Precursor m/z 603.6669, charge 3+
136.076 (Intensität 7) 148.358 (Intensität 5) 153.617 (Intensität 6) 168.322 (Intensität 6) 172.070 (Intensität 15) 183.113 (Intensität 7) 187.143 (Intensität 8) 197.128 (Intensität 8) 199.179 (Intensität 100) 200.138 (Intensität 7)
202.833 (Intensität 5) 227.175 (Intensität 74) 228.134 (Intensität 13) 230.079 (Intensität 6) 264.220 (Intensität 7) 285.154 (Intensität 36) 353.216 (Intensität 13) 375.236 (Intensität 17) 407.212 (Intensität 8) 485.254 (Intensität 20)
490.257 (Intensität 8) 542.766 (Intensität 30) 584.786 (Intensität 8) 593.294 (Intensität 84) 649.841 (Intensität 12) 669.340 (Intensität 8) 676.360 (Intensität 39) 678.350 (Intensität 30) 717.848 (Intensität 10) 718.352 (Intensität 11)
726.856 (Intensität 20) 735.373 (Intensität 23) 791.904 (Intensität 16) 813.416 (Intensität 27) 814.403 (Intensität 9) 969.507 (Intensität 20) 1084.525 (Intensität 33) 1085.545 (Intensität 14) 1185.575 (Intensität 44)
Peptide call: LLLNGITN[Deamidated]GVHSVDSLR
Confidence in the match: confident
Molecular formula: C78H133N23O26; Precursor mass error: -0.2 ppm; Matched intensity: 85%; Cleavages seen: 11 of 16; Protein: RRM domain-containing protein (hrpa-2, H2L0D0); Residues: 170-186; Protein's organism: Caenorhabditis elegans; Measured neutral mass: 1807.979 Da; Order taken from the database: G9-V10, S12-V13, S15-R17
Annotation:
internal-NG	172.070
a2	199.179
internal-LN-CO	200.138
b2	227.175
internal-LN	228.134
internal-LNG	285.154
y3	375.236
y7^2	407.212
y9^2	485.254
y4	490.257
y10^2	542.766
y11-NH3^2	584.786
y11^2	593.294
y12^2	649.841
y13-H2O^2	669.340
y6	676.360
y13^2	678.350
y14-NH3^2	726.856
y14^2	735.373
y15^2	791.904
y7	813.416
y9	969.507
y10	1084.525
y11	1185.575

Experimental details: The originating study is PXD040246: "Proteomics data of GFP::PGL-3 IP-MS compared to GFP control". Source species: Caenorhabditis elegans. Conditions of this sample: material: embryos; treatment: heat stress (26 °C); extract: GFP-Trap immunoprecipitation. Proteins were proteolysed with trypsin. Instrument: Orbitrap Exploris 480 (fragmentation by HCD).